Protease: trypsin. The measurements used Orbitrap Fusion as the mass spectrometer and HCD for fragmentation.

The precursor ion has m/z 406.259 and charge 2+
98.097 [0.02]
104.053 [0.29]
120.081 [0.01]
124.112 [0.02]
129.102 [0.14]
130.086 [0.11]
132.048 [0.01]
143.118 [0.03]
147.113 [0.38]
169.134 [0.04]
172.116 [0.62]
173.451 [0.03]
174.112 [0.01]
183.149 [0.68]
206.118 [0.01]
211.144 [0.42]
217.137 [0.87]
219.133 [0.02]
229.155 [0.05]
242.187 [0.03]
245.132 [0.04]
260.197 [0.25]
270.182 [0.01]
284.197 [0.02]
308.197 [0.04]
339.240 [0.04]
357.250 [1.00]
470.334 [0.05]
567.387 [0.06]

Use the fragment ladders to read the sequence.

The precursor ion (m/z 406.259, charge 2+) has a neutral mass of 810.503 Da.

y series, C-terminal end first, starting from the mass of water plus a proton (19.018):
y1 147.113: +128.095 = K
y2 260.197: +113.084 = L/I
y3 357.250: +97.053 = P
y4 470.334: +113.084 = L/I
y5 567.387: +97.053 = P
Between the last y ion and the whole peptide (MH+): 244.12 = a gap that fits F + P, or L/I + M (order open)

Result: [244.12 Da]PLPLK, incomplete where a mass is shown. Mass does not tell L from I, so L stands for either.

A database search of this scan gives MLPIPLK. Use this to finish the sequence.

244.12 = ML (calculated 244.125)
Calculated mass 810.504 Da; observed 810.503 Da.

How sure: very high
Peak annotations: 104.053 imm. M, 129.102 y1-H2O, 130.086 y1-NH3, 147.113 y1, 183.149 int. LP-CO, 211.144 int. LP, 217.137 a2, 242.187 y2-H2O, 245.132 b2, 260.197 y2, 284.197 y5^2, 308.197 int. PIP, 339.240 y3-H2O, 357.250 y3, 470.334 y4, 567.387 y5